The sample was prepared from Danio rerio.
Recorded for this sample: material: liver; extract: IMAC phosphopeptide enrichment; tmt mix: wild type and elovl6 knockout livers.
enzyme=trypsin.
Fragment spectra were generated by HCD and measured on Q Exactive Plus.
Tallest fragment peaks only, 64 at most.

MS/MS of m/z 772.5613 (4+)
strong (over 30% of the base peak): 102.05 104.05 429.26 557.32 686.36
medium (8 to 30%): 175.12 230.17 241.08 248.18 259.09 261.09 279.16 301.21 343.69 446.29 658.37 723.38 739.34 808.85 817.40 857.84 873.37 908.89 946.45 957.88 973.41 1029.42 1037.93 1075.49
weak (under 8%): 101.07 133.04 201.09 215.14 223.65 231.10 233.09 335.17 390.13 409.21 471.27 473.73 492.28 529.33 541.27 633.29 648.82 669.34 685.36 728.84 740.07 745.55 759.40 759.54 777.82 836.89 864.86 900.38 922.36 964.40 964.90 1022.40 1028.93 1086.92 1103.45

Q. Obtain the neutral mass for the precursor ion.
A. 3086.216 Da, obtained as 4 × (m/z − 1.00728).

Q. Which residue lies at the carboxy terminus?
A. Arginine, written R.

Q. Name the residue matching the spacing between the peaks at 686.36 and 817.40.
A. The residue matching the gap of 131.04 is methionine (M), residue mass 131.04.

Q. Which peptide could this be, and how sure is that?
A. (tmt)-AQQEMEEAEC(cam)C(cam)ES(ph)DAERRS(ph)LNR (prob. 0.99)

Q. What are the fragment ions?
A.
b4: 686.36
imm E: 102.05
b3: 557.32
imm M: 104.05
b2: 429.26
b5: 817.40
b6: 946.45
b1: 301.21
internal EE-H2O: 241.08
internal EE: 259.09
internal EM: 261.09
y15-H3PO4++: 957.88
y13-H3PO4++: 857.84
y1: 175.12
a4: 658.37
tag ion: 230.17
b7: 1075.49
y8-H3PO4++: 492.28
y16-H3PO4++: 1022.40
imm Q: 101.07
y14-H3PO4++: 922.36
y17-H3PO4++: 1086.92
a3: 529.33
b4-NH3: 669.34
internal EME: 390.13
imm C(cam): 133.04
internal EA: 201.09
y12-H3PO4++: 777.82
y8++: 541.27
internal EM-CO: 233.09
y4-H3PO4: 471.27
y10-H3PO4++: 633.29
internal EE-CO: 231.10